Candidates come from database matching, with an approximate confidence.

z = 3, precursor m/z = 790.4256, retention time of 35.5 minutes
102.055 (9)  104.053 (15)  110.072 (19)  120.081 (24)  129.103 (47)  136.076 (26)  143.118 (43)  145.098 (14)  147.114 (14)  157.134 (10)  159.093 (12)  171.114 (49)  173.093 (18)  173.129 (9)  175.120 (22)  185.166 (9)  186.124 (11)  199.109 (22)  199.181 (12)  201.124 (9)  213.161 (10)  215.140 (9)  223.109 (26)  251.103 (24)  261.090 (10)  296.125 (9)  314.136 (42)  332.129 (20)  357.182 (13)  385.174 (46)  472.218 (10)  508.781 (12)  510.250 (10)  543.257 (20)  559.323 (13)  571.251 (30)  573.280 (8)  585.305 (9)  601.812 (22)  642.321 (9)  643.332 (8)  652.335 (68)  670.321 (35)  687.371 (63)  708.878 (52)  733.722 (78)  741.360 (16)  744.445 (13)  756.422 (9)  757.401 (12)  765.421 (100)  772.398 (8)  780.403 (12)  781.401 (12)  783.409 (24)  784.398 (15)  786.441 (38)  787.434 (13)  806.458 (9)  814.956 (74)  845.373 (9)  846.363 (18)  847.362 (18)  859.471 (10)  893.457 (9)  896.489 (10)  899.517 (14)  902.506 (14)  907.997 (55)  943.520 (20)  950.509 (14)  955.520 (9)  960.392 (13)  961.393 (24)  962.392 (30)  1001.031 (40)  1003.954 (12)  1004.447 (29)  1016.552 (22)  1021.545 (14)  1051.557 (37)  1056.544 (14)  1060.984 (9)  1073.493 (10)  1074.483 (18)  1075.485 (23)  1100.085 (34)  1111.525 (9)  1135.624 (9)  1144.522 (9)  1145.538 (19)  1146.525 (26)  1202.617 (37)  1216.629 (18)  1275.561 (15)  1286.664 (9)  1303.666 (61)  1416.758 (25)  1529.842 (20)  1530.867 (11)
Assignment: VAPTDAWVLITGENGTGKELAAR
Match confidence: high
Other possibilities: none close
Modifications: none; Mass error: +6.9 ppm; Intensity explained: 52%; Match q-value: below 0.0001; Source protein: Sigma-54 dependent transcriptional regulator/response regulator (DVU_2934, Q727C1); Organism: Nitratidesulfovibrio vulgaris; Observed mass: 2368.255 Da; Stretches of unproven order: G12-E13, G15-T16, G17-K18, E19-A22
Identified fragments:
- 102.055: imm E
- 143.118: a2
- 159.093: imm W
- 171.114: b2
- 175.120: y1
- 296.125: int(PTD-H2O)
- 314.136: int(PTD)
- 385.174: int(APTD)
- 472.218: int(DAWV)
- 508.781: y10++
- 559.323: y5
- 571.251: int(PTDAW)
- 601.812: y12++
- 643.332: y13-H2O++
- 652.335: y13++
- 670.321: int(PTDAWV)
- 708.878: y14++
- 733.722: y21+++
- 741.360: b7
- 744.445: y7
- 756.422: y15-H2O++
- 757.401: y22+++
- 765.421: y15++
- 814.956: y16++
- 902.506: y9
- 907.997: y17++
- 943.520: y18++
- 1001.031: y19++
- 1016.552: y10
- 1051.557: y20++
- 1100.085: y21++
- 1202.617: y12
- 1303.666: y13
- 1416.758: y14
- 1529.842: y15

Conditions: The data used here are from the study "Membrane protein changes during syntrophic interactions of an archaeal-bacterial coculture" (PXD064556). Organisms in this study: Nitratidesulfovibrio vulgaris str. Hildenborough and Methanococcus maripaludis S2. Sample details: material: whole cells; medium: CCMA medium, anaerobic, 37 °C; time: stationary phase. Protease for the digest: trypsin. MS instrument: Orbitrap Exploris 480 | fragmentation: HCD.